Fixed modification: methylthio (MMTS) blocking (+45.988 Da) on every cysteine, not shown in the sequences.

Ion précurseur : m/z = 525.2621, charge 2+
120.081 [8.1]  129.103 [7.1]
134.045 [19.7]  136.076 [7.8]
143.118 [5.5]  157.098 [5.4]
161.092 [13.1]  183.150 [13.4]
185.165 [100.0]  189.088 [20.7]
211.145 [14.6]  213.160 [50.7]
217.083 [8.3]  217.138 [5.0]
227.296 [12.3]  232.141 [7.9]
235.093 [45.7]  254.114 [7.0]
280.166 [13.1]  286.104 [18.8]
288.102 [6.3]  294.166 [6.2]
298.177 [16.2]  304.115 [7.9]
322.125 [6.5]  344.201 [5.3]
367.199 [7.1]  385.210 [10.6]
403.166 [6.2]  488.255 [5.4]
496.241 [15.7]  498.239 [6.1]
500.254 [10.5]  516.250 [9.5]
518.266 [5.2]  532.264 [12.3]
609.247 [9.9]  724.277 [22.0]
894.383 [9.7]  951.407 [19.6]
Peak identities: [(134.05, "y1+ +D"), (235.09, "y2+ +T"), (322.13, "y3+ +S"), (532.26, "y5+ +PL"), (213.16, "b2+ +VI"), (344.20, "b3+ +M"), (518.27, "b5+ +SS"), (217.08, "y2-H2O+"), (304.12, "y3-H2O+"), (500.25, "b5-H2O+"), (185.17, "a2+"), (161.09, "internal ST-CO"), (183.15, "internal PL-CO"), (189.09, "internal ST"), (211.15, "internal PL"), (280.17, "internal SPL-H2O"), (298.18, "internal SPL"), (385.21, "internal SSPL"), (403.17, "internal MSSP")]
Ranked matches:
- VIMSSPLSTD, 99%
Chemical formula: C44H76N10O17S
Theoretical neutral mass: 1048.5111 Da
Matched intensity: 65%
From protein: Large ribosomal subunit protein uL24z (RPL26A, P51414)
Location: 28-37
Protein's organism: Arabidopsis thaliana

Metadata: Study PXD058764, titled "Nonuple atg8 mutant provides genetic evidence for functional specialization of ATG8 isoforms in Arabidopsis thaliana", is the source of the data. Sample species: Arabidopsis thaliana. Recorded for this sample: strain: Col-0; material: seedlings, 7-day-old; extract: streptavidin pull-down of biotinylated proteins, on-bead trypsin digest. The enzyme used for digestion was trypsin. Instrument = Orbitrap Exploris 480; fragmentation = HCD.